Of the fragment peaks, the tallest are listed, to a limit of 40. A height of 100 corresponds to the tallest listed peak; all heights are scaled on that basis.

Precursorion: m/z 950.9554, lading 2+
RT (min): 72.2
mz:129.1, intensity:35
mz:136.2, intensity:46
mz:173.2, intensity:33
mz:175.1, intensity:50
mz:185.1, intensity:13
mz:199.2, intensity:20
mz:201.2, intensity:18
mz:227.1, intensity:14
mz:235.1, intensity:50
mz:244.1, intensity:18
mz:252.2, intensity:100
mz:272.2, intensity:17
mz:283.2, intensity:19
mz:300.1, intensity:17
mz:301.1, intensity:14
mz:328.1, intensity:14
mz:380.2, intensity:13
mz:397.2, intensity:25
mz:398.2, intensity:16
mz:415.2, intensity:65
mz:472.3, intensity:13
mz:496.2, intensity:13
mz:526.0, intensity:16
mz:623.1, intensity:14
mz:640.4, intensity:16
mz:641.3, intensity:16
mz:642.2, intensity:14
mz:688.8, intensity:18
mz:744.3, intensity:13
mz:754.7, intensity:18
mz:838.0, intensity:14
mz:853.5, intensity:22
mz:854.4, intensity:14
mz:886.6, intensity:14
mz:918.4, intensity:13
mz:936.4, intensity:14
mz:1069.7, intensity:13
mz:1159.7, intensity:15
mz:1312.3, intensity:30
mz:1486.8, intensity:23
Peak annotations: {"y1 +R": 175.1, "y10": 1159.7, "y13 +PDD": 1486.8, "b2 +NH": 252.2, "b3 +Y": 415.2, "b2-NH3": 235.1, "b3-H2O": 397.2, "Imm-Y": 136.2}
Potential peptides:
  NHYPDDIEATVQEITR (confidence 90%)
Molecular formula: C81H125N23O30; Monoisotopic mass: 1899.8963 Da; Precursor error: -0.0 ppm; Bonds covered: 4 of 15; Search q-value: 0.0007; From protein: Fatty-acid-CoA ligase FadD23 (MSMEI_4614, I7GE05); Location: 468-483; Neutral mass: 1899.896 Da; Order taken from the database: N1-H2, P4-D6, I7-T15

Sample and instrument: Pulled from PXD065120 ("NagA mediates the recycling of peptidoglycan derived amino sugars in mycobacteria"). Sample source (organism): Mycolicibacterium smegmatis. Recorded for this sample: material: whole cells; medium: Middlebrook 7H9; time: mid-exponential phase (OD600 0.8); genotype: nagA deletion mutant. The digesting enzyme was trypsin. The spectra were recorded on Orbitrap Fusion. The fragment scans are low resolution (about ±0.5 m/z).